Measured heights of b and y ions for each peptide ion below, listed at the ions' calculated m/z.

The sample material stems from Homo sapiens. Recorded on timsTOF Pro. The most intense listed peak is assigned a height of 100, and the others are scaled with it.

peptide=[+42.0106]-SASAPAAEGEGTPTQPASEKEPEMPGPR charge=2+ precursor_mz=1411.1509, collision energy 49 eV
m/z:426.246; rel:30; id:y4
m/z:557.286; rel:29; id:y5
m/z:783.382; rel:100; id:y7
m/z:784.347; rel:47; id:b9
m/z:1040.519; rel:51; id:y9
m/z:1071.459; rel:40; id:b12
m/z:1397.618; rel:26; id:b15

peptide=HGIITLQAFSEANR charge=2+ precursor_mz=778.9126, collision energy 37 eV
m/z:308.172; rel:47; id:b3
m/z:421.256; rel:77; id:b4
m/z:576.274; rel:86; id:y5
m/z:635.388; rel:51; id:b6
m/z:723.342; rel:71; id:y6
m/z:794.379; rel:30; id:y7
m/z:834.483; rel:30; id:b8
m/z:922.438; rel:100; id:y8
m/z:1035.522; rel:14; id:y9
m/z:1068.584; rel:37; id:b10
m/z:1136.569; rel:46; id:y10
m/z:1197.626; rel:29; id:b11
m/z:1249.654; rel:16; id:y11
m/z:1362.738; rel:61; id:y12

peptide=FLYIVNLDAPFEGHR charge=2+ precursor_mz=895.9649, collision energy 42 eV
m/z:261.160; rel:17; id:b2
m/z:369.199; rel:43; id:y3
m/z:424.223; rel:100; id:b3
m/z:498.242; rel:20; id:y4
m/z:537.307; rel:49; id:b4
m/z:636.376; rel:34; id:b5
m/z:645.310; rel:16; id:y5
m/z:742.363; rel:26; id:y6
m/z:750.419; rel:23; id:b6
m/z:813.400; rel:47; id:y7
m/z:863.503; rel:20; id:b7
m/z:928.427; rel:46; id:y8
m/z:1041.511; rel:36; id:y9
m/z:1049.567; rel:19; id:b9
m/z:1155.554; rel:51; id:y10
m/z:1254.623; rel:15; id:y11
m/z:1293.688; rel:23; id:b11
m/z:1367.707; rel:10; id:y12
m/z:1616.811; rel:4; id:b14

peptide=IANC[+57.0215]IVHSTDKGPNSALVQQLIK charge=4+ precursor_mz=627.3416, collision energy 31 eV
m/z:299.171; rel:50; id:b3
m/z:373.281; rel:64; id:y3
m/z:404.710; rel:100; id:b7++
m/z:459.202; rel:64; id:b4
m/z:501.340; rel:44; id:y4
m/z:572.286; rel:54; id:b5
m/z:605.861; rel:71; id:y11++
m/z:629.398; rel:81; id:y5
m/z:634.372; rel:52; id:y12++
m/z:698.420; rel:54; id:y13++
m/z:728.466; rel:46; id:y6
m/z:755.933; rel:9; id:y14++
m/z:833.404; rel:19; id:b16++
m/z:841.551; rel:39; id:y7
m/z:849.973; rel:44; id:y16++
m/z:912.588; rel:31; id:y8
m/z:918.502; rel:77; id:y17++
m/z:939.481; rel:71; id:b18++
m/z:968.037; rel:43; id:y18++
m/z:996.493; rel:52; id:b9
m/z:999.620; rel:47; id:y9
m/z:1024.579; rel:41; id:y19++
m/z:1104.594; rel:12; id:y20++
m/z:1111.520; rel:60; id:b10
m/z:1210.715; rel:9; id:y11
m/z:1267.737; rel:21; id:y12

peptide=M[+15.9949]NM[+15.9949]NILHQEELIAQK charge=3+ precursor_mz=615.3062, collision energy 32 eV
m/z:275.171; rel:74; id:y2
m/z:346.208; rel:49; id:y3
m/z:409.121; rel:15; id:b3
m/z:443.699; rel:80; id:b7++
m/z:459.293; rel:100; id:y4
m/z:548.293; rel:40; id:y9++
m/z:572.250; rel:97; id:b9++
m/z:572.377; rel:36; id:y5
m/z:604.835; rel:42; id:y10++
m/z:701.419; rel:32; id:y6
m/z:718.399; rel:21; id:y12++
m/z:785.374; rel:15; id:b13++
m/z:791.917; rel:36; id:y13++
m/z:830.462; rel:52; id:y7
m/z:848.938; rel:25; id:y14++
m/z:958.520; rel:31; id:y8
m/z:1014.450; rel:15; id:b8
m/z:1272.535; rel:22; id:b10

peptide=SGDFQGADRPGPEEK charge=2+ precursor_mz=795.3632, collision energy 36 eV
m/z:407.156; rel:100; id:b4
m/z:535.215; rel:72; id:b5
m/z:559.272; rel:33; id:y5
m/z:656.325; rel:68; id:y6
m/z:778.300; rel:52; id:b8
m/z:812.426; rel:56; id:y7
m/z:927.453; rel:20; id:y8
m/z:934.401; rel:35; id:b9
m/z:998.490; rel:22; id:y9
m/z:1183.570; rel:25; id:y11
m/z:1314.571; rel:22; id:b13
m/z:1443.614; rel:58; id:b14

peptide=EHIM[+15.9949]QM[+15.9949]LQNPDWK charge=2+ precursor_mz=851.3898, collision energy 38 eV
m/z:267.109; rel:90; id:b2
m/z:333.192; rel:68; id:y2
m/z:380.193; rel:72; id:b3
m/z:448.219; rel:28; id:y3
m/z:527.228; rel:43; id:b4
m/z:545.272; rel:100; id:y4
m/z:659.315; rel:24; id:y5
m/z:787.373; rel:40; id:y6
m/z:802.322; rel:29; id:b6
m/z:900.457; rel:33; id:y7
m/z:915.406; rel:29; id:b7
m/z:1043.465; rel:21; id:b8
m/z:1047.493; rel:28; id:y8
m/z:1157.508; rel:42; id:b9
m/z:1175.551; rel:28; id:y9
m/z:1322.587; rel:24; id:y10
m/z:1369.588; rel:37; id:b11

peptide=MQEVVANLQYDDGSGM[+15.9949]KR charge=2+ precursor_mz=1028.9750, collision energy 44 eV
m/z:260.106; rel:26; id:b2
m/z:303.214; rel:60; id:y2
m/z:389.149; rel:9; id:b3
m/z:488.217; rel:100; id:b4
m/z:507.271; rel:23; id:y4
m/z:587.286; rel:23; id:b5
m/z:651.324; rel:32; id:y6
m/z:658.323; rel:80; id:b6
m/z:766.351; rel:57; id:y7
m/z:772.366; rel:55; id:b7
m/z:881.378; rel:28; id:y8
m/z:1013.508; rel:9; id:b9
m/z:1044.442; rel:72; id:y9
m/z:1172.500; rel:37; id:y10
m/z:1176.572; rel:20; id:b10
m/z:1285.584; rel:31; id:y11
m/z:1399.627; rel:34; id:y12
m/z:1470.664; rel:50; id:y13
m/z:1569.733; rel:54; id:y14

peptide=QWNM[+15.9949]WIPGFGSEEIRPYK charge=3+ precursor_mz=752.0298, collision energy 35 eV
m/z:315.145; rel:47; id:b2
m/z:407.229; rel:54; id:y3
m/z:429.188; rel:38; id:b3
m/z:511.269; rel:56; id:y8++
m/z:563.330; rel:27; id:y4
m/z:576.224; rel:50; id:b4
m/z:613.314; rel:97; id:y10++
m/z:641.825; rel:57; id:y11++
m/z:676.414; rel:26; id:y5
m/z:690.351; rel:65; id:y12++
m/z:746.893; rel:66; id:y13++
m/z:762.303; rel:53; id:b5
m/z:805.457; rel:30; id:y6
m/z:875.387; rel:49; id:b6
m/z:934.499; rel:58; id:y7
m/z:970.472; rel:100; id:y16++
m/z:972.440; rel:30; id:b7
m/z:1021.531; rel:52; id:y8
m/z:1029.461; rel:52; id:b8
m/z:1078.553; rel:33; id:y9
m/z:1282.643; rel:12; id:y11
m/z:1379.695; rel:44; id:y12
m/z:1492.779; rel:27; id:y13